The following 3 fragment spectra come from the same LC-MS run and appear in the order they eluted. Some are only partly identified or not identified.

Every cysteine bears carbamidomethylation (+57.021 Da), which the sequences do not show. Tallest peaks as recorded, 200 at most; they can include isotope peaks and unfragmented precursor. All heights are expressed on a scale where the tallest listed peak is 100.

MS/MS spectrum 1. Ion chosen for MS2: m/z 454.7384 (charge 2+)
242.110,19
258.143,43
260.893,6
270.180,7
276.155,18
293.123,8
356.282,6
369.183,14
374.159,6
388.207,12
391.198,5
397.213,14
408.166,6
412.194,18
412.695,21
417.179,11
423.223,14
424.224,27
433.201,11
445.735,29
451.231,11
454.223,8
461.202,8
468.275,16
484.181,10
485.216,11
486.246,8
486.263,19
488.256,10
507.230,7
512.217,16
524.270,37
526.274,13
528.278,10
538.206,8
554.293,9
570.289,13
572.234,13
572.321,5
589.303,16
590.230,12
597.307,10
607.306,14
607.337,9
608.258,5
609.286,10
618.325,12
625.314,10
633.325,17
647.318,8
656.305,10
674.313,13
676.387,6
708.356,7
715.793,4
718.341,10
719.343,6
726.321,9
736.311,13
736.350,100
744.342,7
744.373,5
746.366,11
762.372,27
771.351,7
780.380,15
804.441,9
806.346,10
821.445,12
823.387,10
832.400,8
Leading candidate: SLTT[Dehydrated]TFEK
ID confidence: uncertain, 45%
Could also be: SLT[Dehydrated]TTFEK (outside chance, 30%); S[Dehydrated]LTTTFEK (outside chance, 10%); something else (outside chance, 15%)
The doubt is over which residue is modified.
Precursor neutral mass: 907.462 Da
Fragment assignments under the best match: y2-H2O+ 258.14; y2+ 276.16; y3+ 423.22; precursor-H2O++ 445.74; internal-T[Dehydrated]TFE 461.20; b5+ 486.26; y4+ 524.27; y5-H2O+ 589.30; y5+ 607.31; b6+ 633.33; y6+ 708.36; b7+ 762.37; y7+ 821.45

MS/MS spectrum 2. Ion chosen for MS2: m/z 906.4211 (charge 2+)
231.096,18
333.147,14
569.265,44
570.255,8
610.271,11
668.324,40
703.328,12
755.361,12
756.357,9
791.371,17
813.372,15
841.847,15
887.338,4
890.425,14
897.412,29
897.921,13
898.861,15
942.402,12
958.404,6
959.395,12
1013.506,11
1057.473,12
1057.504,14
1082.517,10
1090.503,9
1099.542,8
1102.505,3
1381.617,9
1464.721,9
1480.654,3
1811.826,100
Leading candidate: TETVN[Ammonia-loss]GQSGTVSVGSDYK
ID confidence: outside chance, 25%
Could also be: TETVNGQ[Ammonia-loss]SGTVSVGSDYK (outside chance, 15%); something else (uncertain, 60%)
The doubt is over which residue is modified.
Precursor neutral mass: 1810.828 Da
Fragment assignments under the best match: b2+ 231.10; y5+ 569.27; y6+ 668.32; y7+ 755.36; y7+ 13C 756.36; y16++ 791.37; precursor-H2O++ 897.41; precursor-H2O++ 13C 897.92; b10+ 958.40; b11+ 1057.47; y11-NH3+ 1082.52; y11+ 1099.54; y14+ 1381.62; precursor+ 1811.83

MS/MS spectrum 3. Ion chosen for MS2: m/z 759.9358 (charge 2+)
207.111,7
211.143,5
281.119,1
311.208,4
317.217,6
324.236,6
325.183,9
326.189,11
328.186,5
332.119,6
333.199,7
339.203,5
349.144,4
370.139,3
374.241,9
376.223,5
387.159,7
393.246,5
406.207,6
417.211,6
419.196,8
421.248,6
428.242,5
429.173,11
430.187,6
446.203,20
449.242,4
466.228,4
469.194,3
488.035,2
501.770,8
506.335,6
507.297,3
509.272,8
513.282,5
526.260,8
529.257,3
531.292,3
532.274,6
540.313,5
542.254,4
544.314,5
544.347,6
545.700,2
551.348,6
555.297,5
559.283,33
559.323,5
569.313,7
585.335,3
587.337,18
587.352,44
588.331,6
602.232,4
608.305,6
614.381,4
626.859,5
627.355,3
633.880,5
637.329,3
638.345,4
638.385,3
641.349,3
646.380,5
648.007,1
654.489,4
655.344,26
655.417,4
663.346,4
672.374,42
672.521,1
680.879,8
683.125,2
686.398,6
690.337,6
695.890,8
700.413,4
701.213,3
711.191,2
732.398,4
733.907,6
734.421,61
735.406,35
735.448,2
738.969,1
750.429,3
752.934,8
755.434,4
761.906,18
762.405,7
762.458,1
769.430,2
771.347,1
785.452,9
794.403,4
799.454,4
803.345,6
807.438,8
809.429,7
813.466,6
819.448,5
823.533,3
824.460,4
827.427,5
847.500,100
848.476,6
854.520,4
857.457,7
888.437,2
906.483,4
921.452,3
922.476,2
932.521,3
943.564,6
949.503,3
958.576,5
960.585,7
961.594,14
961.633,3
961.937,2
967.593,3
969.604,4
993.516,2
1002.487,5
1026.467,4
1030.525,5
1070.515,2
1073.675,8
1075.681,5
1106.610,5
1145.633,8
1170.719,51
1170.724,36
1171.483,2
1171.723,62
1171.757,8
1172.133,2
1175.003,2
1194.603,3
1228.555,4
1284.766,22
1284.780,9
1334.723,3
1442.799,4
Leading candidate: SFNPLLIFGGVGLGK
ID confidence: secure, 99%
Modified residues: none
Theoretical neutral mass: 1517.8606 Da
Precursor mass error: -2.3 ppm
Bonds covered: 9 of 14
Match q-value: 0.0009
From protein: Chromosomal replication initiator protein DnaA (dnaA, A0A1J7BZ45)
Precursor neutral mass: 1517.857 Da
Fragment assignments: a2+ 207.11; internal-PL 211.14; y3+ 317.22; b3-NH3+ 332.12; b3+ 349.14; y4+ 374.24; b4-NH3+ 429.17; b4+ 446.20; a5+ 531.29; b5-NH3+ 542.25; b5+ 559.28; y7+ 587.35; b6-NH3+ 655.34; b6+ 672.37; y8+ 734.42; b7+ 785.45; y9+ 847.50; b8+ 932.52; y10-NH3+ 943.56; y10+ 960.59; y11+ 1073.68; b11+ 1145.63; y12+ 1170.72; y13+ 1284.77

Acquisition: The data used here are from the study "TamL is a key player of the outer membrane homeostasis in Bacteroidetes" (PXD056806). Species sampled: Flavobacterium johnsoniae. Conditions of this sample: medium: CYE medium. Enzymatic digestion was performed using trypsin. MS used: timsTOF Pro.